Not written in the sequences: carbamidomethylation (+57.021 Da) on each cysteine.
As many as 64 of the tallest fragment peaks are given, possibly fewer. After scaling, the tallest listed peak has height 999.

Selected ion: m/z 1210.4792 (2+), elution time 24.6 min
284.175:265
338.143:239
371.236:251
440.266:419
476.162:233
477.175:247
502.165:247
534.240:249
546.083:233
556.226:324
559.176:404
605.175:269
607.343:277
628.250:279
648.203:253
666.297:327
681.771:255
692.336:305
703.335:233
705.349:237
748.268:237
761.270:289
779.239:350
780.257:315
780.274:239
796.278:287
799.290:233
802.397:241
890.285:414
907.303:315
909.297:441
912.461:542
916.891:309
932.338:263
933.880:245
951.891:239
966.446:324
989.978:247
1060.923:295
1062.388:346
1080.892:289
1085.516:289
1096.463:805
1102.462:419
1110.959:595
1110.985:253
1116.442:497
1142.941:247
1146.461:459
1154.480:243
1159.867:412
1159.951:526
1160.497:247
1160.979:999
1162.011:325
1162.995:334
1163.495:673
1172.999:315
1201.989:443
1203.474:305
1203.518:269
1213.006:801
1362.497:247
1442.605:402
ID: MGSDGESDQASATSSDEVQS(+79.97)PVR
Confidence: 0.90
PTMs: phosphorylation on S20 | Chemical formula: C90H147N28O46PS | Precursor error: -1.8 ppm | Intensity explained: 20% | Backbone bonds with an ion: 7 of 22 | Source protein: Cyclin-dependent kinase 16 (CDK16, Q00536) | Residues: 76-98 | Organism: Homo sapiens | Measured neutral mass: 2418.944 Da | Stretches of unproven order: M1-G2, S3-D8, S11-S14, S15-V18, Q19-S20, P21-R23
Peaks accounted for: 371.236 y(3); 666.297 y(5); 1096.463 y(9); 1442.605 y(13); 1116.442 y(21)(2+); 779.239 b(8); 907.303 b(9); 440.266 y(4)-H3PO4; 1085.516 y(10)-H3PO4; 559.176 b(6)-H2O; 890.285 b(9)-NH3

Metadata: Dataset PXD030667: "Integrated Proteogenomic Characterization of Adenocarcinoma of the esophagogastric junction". Sample from Homo sapiens. The digestion used trypsin. Recorded on autoflex.